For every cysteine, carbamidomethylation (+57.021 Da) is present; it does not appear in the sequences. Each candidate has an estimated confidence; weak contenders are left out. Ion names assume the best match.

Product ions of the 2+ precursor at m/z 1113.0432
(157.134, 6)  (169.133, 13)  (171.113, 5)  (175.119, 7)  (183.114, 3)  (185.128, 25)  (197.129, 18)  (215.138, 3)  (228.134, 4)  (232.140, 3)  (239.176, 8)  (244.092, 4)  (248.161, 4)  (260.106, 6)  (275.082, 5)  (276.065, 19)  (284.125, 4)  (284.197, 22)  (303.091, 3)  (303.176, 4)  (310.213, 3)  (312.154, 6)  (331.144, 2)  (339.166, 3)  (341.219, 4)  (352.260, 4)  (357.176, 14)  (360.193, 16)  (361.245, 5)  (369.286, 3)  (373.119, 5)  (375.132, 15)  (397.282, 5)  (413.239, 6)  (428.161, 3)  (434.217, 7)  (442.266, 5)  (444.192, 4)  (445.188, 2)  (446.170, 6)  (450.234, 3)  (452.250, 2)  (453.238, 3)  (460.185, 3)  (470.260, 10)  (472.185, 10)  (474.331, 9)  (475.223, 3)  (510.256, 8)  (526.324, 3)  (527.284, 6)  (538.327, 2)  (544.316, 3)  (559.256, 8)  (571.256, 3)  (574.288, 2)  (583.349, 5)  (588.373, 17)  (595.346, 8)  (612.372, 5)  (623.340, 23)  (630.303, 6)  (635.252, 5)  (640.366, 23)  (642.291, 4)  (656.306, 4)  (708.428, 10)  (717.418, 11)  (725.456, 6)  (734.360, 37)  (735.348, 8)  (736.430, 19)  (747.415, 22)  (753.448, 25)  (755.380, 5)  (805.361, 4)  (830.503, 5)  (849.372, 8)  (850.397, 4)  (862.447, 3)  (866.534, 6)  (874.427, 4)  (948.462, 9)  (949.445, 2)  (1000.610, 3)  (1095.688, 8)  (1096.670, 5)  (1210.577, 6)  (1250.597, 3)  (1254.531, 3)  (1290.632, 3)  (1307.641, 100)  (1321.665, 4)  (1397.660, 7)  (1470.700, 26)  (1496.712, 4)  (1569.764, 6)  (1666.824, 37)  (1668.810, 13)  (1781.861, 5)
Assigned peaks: y1 at 175.119, y2 at 232.140, y3 at 303.176, y4 at 434.217, y7 at 734.360, y9 at 948.462, y11 at 1210.577, y12 at 1307.641, y13 at 1470.700, y14 at 1569.764, y15 at 1666.824, y16 at 1781.861, b2 at 185.128, b3 at 284.197, b5 at 559.256, b6 at 656.306, b7 at 755.380, y6-17 at 630.303, a2 at 157.134, internal MAG at 260.106, internal DPV at 312.154, internal AVC at 331.144, internal PVY at 360.193, internal CDP at 373.119, internal VCD at 375.132, internal AVCD at 446.170, internal VCDP at 472.185, internal PVYVD at 574.288
Proposed peptides:
1. IAVCDPVYPVYVDSNVMAGR	secure, 99%
Theoretical neutral mass: 2224.0657 Da | Error: +2.8 ppm | Explained intensity: 44% | Observed mass: 2224.072 Da | Specificity: one end was not made by the enzyme

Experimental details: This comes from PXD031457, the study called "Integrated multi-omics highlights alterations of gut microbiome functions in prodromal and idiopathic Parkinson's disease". Experimental condition: organism: human gut metagenome; material: feces. Digestion enzyme: trypsin. The mass spectrometer was Q Exactive HF.